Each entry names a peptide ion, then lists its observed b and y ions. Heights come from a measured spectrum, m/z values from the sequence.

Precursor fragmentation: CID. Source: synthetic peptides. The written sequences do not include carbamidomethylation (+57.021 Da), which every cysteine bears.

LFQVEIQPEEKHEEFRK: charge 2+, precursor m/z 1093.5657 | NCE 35
389.2183=7 <b3+> | 450.2823=6 <y3+> |
488.2867=4 <b4+> | 579.3250=4 <y4+> |
617.3293=8 <b5+> | 664.8333=3 <y10++> |
708.3675=7 <y5+> | 728.8626=1 <y11++> |
730.4134=10 <b6+> | 785.4046=3 <y12++> |
845.4265=22 <y6+> | 849.9259=5 <y13++> |
858.4720=8 <b7+> | 899.4601=7 <y14++> |
955.5247=7 <b8+> | 963.4894=4 <y15++> |
973.5214=17 <y7+> | 1020.5129=16 <b16++> |
1037.0237=4 <y16++> | 1084.5674=20 <b9+> |
1102.5640=6 <y8+> | 1213.6100=4 <b10+> |
1231.6066=3 <y9+> | 1328.6593=100 <y10+> |
1341.7048=2 <b11+> | 1456.7179=22 <y11+> |
1569.8020=18 <y12+> | 1607.8064=6 <b13+> |
1698.8446=10 <y13+> | 1736.8490=8 <b14+> |
1797.9130=4 <y14+> | 1883.9174=3 <b15+>

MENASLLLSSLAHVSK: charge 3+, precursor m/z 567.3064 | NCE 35
234.1448=2 <y2+> | 261.0904=9 <b2+> |
375.1333=3 <b3+> | 414.7323=3 <y8++> |
446.1704=2 <b4+> | 470.2722=4 <y4+> |
471.2744=3 <y9++> | 527.8164=3 <y10++> |
533.2025=2 <b5+> | 541.3093=7 <y5+> |
584.3585=2 <y11++> | 627.8745=12 <y12++> |
646.2865=1 <b6+> | 654.3933=4 <y6+> |
663.3930=12 <y13++> | 684.3530=1 <b13++> |
720.4145=100 <y14++> | 741.4254=7 <y7+> |
759.3705=3 <b7+> | 777.4033=5 <b15++> |
784.9358=55 <y15++> | 828.4574=6 <y8+> |
872.4546=1 <b8+> | 941.5414=2 <y9+>

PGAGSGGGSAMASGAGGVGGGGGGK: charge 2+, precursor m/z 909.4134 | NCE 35
261.1557=2 <y3+> | 283.1401=2 <b4+> |
318.1772=7 <y4+> | 370.1721=7 <b5+> |
375.1987=12 <y5+> | 427.1936=4 <b6+> |
432.2201=16 <y6+> | 459.2254=1 <y13++> |
484.2150=6 <b7+> | 489.2416=49 <y7+> |
541.2365=10 <b8+> | 560.2642=2 <y15++> |
588.3100=15 <y8+> | 628.2686=8 <b9+> |
639.2988=2 <y17++> | 645.3315=30 <y9+> |
667.8095=8 <y18++> | 696.3203=6 <y19++> |
699.3057=13 <b10+> | 702.3529=75 <y10+> |
724.8310=3 <y20++> | 768.3470=7 <y21++> |
773.3900=15 <y11+> | 796.8577=10 <y22++> |
830.3461=94 <b11+> | 832.3763=10 <y23++> |
860.8870=20 <y24++> | 901.3832=6 <b12+> |
917.4435=44 <y13+> | 988.4153=100 <b13+> |
1045.4368=8 <b14+> | 1116.4739=28 <b15+> |
1119.5211=65 <y15+> | 1173.4954=4 <b16+> |
1190.5582=30 <y16+> | 1230.5167=3 <b17+> |
1277.5903=19 <y17+> | 1329.5852=36 <b18+> |
1334.6117=15 <y18+> | 1386.6067=4 <b19+> |
1391.6332=18 <y19+> | 1448.6547=20 <y20+> |
1500.6495=5 <b21+> | 1535.6866=8 <y21+> |
1557.6710=4 <b22+> | 1592.7081=6 <y22+> |
1614.6925=5 <b23+> | 1663.7452=1 <y23+> |
1671.7140=2 <b24+>

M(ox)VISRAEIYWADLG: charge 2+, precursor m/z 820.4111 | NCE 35
304.1503=1 <y3+> | 360.1952=2 <b3+> |
375.1874=4 <y4+> | 561.2667=14 <y5+> |
603.3283=2 <b5+> | 633.3210=14 <b10++> |
668.8395=14 <b11++> | 674.3654=2 <b6+> |
724.3301=28 <y6+> | 726.3530=100 <b12++> |
746.8934=5 <y13++> | 782.8951=72 <b13++> |
803.4080=11 <b7+> | 837.4141=2 <y7+> |
916.4921=40 <b8+> | 1079.5554=29 <b9+> |
1265.6348=15 <b10+> | 1280.6270=1 <y11+> |
1336.6719=5 <b11+> | 1451.6987=3 <b12+>

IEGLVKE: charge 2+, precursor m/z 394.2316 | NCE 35
148.0604=5 <y1+> | 243.1339=46 <b2+> |
276.1554=6 <y2+> | 300.1554=4 <b3+> |
320.7050=2 <b6++> | 337.6896=1 <y6++> |
375.2238=9 <y3+> | 413.2395=3 <b4+> |
488.3079=2 <y4+> | 512.3079=7 <b5+> |
545.3293=100 <y5+> | 640.4028=7 <b6+> |
674.3719=13 <y6+>

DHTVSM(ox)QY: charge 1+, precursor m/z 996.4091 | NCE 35
310.1397=5 <y2+> | 354.1408=8 <b3+> |
453.2092=23 <b4+> | 457.1751=5 <y3+> |
540.2413=14 <b5+> | 544.2072=16 <y4+> |
643.2756=14 <y5+> | 687.2767=27 <b6+> |
744.3232=30 <y6+> | 815.3352=100 <b7+> |
881.3822=30 <y7+>

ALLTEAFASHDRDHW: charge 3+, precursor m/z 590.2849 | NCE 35
185.1284=3 <b2+> | 298.2125=2 <b3+> |
399.2602=1 <b4+> | 476.7047=1 <y7++> |
512.2232=1 <y8++> | 578.7853=2 <b11++> |
621.2759=9 <y10++> | 685.7972=8 <y11++> |
728.3110=2 <y5+> | 736.3211=30 <y12++> |
782.8788=3 <b14++> | 792.8631=100 <y13++>

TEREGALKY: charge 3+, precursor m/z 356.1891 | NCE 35
182.0812=24 <y1+> | 194.1030=1 <b3++> |
212.1337=5 <y3++> | 231.0975=16 <b2+> |
247.6523=7 <y4++> | 258.6243=6 <b4++> |
276.1630=5 <y5++> | 287.1350=5 <b5++> |
310.1761=11 <y2+> | 322.6536=6 <b6++> |
340.6843=21 <y6++> | 387.1987=4 <b3+> |
418.7349=87 <y7++> | 423.2602=33 <y3+> |
443.2431=13 <b8++> | 483.2562=100 <y8++> |
494.2973=18 <y4+> | 516.2413=4 <b4+> |
551.3188=9 <y5+> | 573.2627=4 <b5+> |
644.2998=2 <b6+> | 757.3839=7 <b7+>

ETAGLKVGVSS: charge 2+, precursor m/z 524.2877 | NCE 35
193.0819=31 <y2+> | 231.0975=7 <b2+> |
302.1347=3 <b3+> | 345.2133=3 <y7++> |
349.1718=6 <y4+> | 350.2054=3 <b7++> |
359.1561=9 <b4+> | 373.7240=4 <y8++> |
409.2425=13 <y9++> | 428.2504=4 <b9++> |
448.2402=31 <y5+> | 459.7664=7 <y10++> |
471.7664=34 <b10++> | 472.2402=25 <b5+> |
576.3351=100 <y6+> | 600.3351=9 <b6+> |
689.4192=10 <y7+> | 699.4036=13 <b7+> |
746.4407=18 <y8+> | 756.4250=3 <b8+> |
817.4778=21 <y9+> | 855.4935=28 <b9+> |
942.5255=1 <b10+>

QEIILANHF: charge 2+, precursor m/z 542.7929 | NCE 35
258.1085=10 <b2+> | 371.1925=10 <b3+> |
417.1881=30 <y3+> | 460.2534=10 <b8++> |
484.2766=5 <b4+> | 488.2252=95 <y4+> |
601.3093=100 <y5+> | 714.3933=35 <y6+> |
827.4774=15 <y7+>

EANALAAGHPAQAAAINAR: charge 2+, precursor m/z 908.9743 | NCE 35
360.1990=4 <y3+> | 443.2487=2 <y9++> |
473.2831=4 <y4+> | 491.7751=3 <y10++> |
499.2511=3 <b5+> | 544.3202=6 <y5+> |
560.3045=2 <y11++> | 570.2882=3 <b6+> |
588.8152=2 <y12++> | 615.3573=2 <y6+> |
624.3338=10 <y13++> | 637.3178=2 <b14++> |
641.3253=3 <b7+> | 659.8524=13 <y14++> |
672.8364=2 <b15++> | 686.3944=6 <y7+> |
698.3468=4 <b8+> | 716.3944=5 <y15++> |
751.9130=6 <y16++> | 786.3999=4 <b17++> |
808.9344=5 <y17++> | 814.4530=5 <y8+> |
835.4057=34 <b9+> | 844.4530=9 <y18++> |
885.4901=7 <y9+> | 932.4584=1 <b10+> |
982.5428=100 <y10+> | 1003.4955=2 <b11+> |
1119.6018=18 <y11+> | 1131.5542=7 <b12+> |
1176.6232=43 <y12+> | 1202.5913=2 <b13+> |
1247.6604=26 <y13+> | 1273.6284=5 <b14+> |
1318.6975=21 <y14+> | 1344.6655=4 <b15+> |
1457.7495=6 <b16+> | 1571.7925=2 <b17+> |
1642.8296=4 <b18+>

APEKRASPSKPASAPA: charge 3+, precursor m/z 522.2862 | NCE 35
169.0972=3 <b2+> | 187.1077=2 <y2+> |
258.1448=15 <y3+> | 416.2140=7 <y5+> |
456.7429=2 <y10++> | 513.2667=3 <y6+> |
570.3120=1 <y12++> | 575.3224=4 <b11++> |
610.8409=2 <b12++> | 634.3595=4 <y13++> |
654.3569=100 <b13++> | 689.8755=20 <b14++> |
698.8808=5 <y14++> | 738.4019=10 <b15++> |
747.4072=4 <y15++>

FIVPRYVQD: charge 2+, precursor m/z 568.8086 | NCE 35
262.1034=4 <y2+> | 360.2282=21 <b3+> |
361.1718=5 <y3+> | 389.1981=2 <y6++> |
438.7323=3 <y7++> | 495.2744=2 <y8++> |
502.2898=42 <b8++> | 524.2351=7 <y4+> |
680.3362=2 <y5+> | 776.4454=3 <b6+> |
777.3890=100 <y6+> | 875.5138=12 <b7+> |
876.4574=6 <y7+> | 1003.5724=2 <b8+>